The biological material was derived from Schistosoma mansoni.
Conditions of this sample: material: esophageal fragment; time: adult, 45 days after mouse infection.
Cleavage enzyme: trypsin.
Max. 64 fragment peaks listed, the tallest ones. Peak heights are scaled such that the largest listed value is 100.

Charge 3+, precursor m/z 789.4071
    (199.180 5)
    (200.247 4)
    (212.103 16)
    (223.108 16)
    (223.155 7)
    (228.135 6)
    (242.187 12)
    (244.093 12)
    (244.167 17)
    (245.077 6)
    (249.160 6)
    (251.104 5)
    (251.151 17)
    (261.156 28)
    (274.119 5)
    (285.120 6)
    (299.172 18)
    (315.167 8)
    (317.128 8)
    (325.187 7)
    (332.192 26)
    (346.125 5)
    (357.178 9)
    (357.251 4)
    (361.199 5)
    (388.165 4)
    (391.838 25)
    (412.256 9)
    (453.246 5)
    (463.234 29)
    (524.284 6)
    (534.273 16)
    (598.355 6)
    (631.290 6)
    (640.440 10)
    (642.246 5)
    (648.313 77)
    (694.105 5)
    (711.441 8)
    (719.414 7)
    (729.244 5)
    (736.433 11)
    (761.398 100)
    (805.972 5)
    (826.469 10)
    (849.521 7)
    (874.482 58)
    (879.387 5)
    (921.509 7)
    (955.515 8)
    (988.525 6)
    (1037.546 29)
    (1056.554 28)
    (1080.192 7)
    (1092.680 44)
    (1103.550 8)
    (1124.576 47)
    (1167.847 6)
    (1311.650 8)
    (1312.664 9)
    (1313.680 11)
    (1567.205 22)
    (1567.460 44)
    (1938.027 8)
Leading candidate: LKIDQLDETWSYLINAMANK
Probability correct: 99%
Mods: none | Theoretical neutral mass: 2365.1988 Da | Bonds covered: 15 of 19 | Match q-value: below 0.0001 | Source protein: Spectrin alpha chain (A0A5K4F8H0) | Organism: Schistosoma mansoni
Fragment assignments: int. SY-CO = 223.108; int. IN = 228.135; b_2+ = 242.187; int. DQ = 244.093; int. DE = 245.077; int. SY = 251.104; y_2+ = 261.156; int. WS = 274.119; int. INA = 299.172; y_3-NH3+ = 315.167; int. NAM = 317.128; y_3+ = 332.192; int. DET = 346.125; int. IDQ = 357.178; int. NAMA = 388.165; int. LINA = 412.256; y_4+ = 463.234; y_5+ = 534.273; b_5+ = 598.355; y_6-NH3+ = 631.290; y_6+ = 648.313; b_6+ = 711.441; y_7+ = 761.398; b_7+ = 826.469; y_8+ = 874.482; b_8+ = 955.515; y_9+ = 1037.546; b_9+ = 1056.554; y_10+ = 1124.576; b_11-H2O+ = 1311.650; b_11-H2O+ iso1 = 1312.664